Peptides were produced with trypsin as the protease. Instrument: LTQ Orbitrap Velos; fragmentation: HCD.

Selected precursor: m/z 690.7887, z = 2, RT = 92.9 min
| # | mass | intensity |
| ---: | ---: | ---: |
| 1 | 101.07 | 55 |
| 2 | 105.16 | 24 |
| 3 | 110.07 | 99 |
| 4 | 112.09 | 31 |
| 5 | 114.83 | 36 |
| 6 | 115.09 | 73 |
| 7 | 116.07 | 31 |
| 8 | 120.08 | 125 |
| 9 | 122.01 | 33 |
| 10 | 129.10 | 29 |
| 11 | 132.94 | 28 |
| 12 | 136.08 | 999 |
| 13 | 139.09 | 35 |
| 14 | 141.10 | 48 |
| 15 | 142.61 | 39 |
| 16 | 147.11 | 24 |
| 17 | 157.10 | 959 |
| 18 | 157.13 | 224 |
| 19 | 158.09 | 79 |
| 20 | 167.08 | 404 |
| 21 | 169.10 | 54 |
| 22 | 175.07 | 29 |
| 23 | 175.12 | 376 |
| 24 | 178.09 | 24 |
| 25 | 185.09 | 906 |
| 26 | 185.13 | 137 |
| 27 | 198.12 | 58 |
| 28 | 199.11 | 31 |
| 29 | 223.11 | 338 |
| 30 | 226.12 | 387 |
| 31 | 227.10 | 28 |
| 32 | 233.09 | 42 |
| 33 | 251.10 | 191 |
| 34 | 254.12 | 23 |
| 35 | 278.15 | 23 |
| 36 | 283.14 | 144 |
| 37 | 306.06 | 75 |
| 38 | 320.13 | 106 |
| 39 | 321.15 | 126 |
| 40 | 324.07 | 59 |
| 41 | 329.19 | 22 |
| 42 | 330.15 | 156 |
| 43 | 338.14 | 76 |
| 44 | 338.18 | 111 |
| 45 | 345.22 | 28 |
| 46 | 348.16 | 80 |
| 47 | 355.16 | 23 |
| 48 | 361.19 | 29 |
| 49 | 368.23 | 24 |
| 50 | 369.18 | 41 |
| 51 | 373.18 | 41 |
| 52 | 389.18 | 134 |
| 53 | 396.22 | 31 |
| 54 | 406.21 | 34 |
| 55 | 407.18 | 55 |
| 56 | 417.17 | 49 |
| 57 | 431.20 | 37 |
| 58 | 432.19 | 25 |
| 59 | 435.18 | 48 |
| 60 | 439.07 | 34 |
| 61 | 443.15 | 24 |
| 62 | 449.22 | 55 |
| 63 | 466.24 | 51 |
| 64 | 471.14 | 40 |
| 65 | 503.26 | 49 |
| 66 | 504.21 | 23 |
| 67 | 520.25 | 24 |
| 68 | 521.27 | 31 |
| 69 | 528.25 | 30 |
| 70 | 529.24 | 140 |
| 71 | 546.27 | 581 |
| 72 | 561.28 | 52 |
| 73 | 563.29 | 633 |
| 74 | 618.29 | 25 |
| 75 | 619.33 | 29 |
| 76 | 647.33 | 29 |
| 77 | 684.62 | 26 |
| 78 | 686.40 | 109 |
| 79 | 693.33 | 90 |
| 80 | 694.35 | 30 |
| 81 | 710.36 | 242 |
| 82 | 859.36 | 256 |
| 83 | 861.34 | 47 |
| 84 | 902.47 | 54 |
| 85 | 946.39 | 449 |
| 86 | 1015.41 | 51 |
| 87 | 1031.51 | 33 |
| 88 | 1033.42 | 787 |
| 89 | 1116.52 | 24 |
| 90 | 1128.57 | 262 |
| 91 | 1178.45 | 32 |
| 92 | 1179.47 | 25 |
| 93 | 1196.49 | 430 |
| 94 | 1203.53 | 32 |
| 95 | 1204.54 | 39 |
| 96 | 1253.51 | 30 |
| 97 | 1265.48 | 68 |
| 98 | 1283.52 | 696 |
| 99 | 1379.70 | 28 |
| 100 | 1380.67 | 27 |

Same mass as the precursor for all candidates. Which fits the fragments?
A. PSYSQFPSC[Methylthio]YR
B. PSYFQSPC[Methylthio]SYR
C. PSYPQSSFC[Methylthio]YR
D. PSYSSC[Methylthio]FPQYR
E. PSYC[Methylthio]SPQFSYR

D, PSYSSC[Methylthio]FPQYR. The matched b and y ions number 9 for A, 7 for B, 7 for C, 13 for D and 7 for E.

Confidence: 99%
Ions assigned:
- Imm-Y, 136.08
- a2, 157.10
- b2, 185.09
- y8, 1033.42
- y10, 1283.52
- y4, 563.29
- y4-17, 546.27
- y7, 946.39
- y9, 1196.49
- b2-18, 167.08
- internal PQ, 226.12
- y1, 175.12
- internal SY-28, 223.11
- y6, 859.36
- y5, 710.36
- internal SY, 251.10
- b3-18, 330.15
- internal PQY, 389.18
- y2-17, 321.15
- Imm-F, 120.08
- y2, 338.18
- internal SYS-18, 320.13
- y5-17, 693.33
- b3, 348.16
- y1-17, 158.09
- internal SYS, 338.14
- internal SSC[Methylthio]-18, 306.06
- internal SSC[Methylthio], 324.07
- internal PQ-28, 198.12
- y3-17, 449.22
- Imm-Q, 101.07
- y3, 466.24
- y8-18, 1015.41
- b4-18, 417.17
- b4, 435.18
- internal SY-18, 233.09
- internal SSC[Methylthio]F, 471.14
- Imm-R-17, 112.09
- internal SS, 175.07
- y9-17, 1179.47
- b5-18, 504.21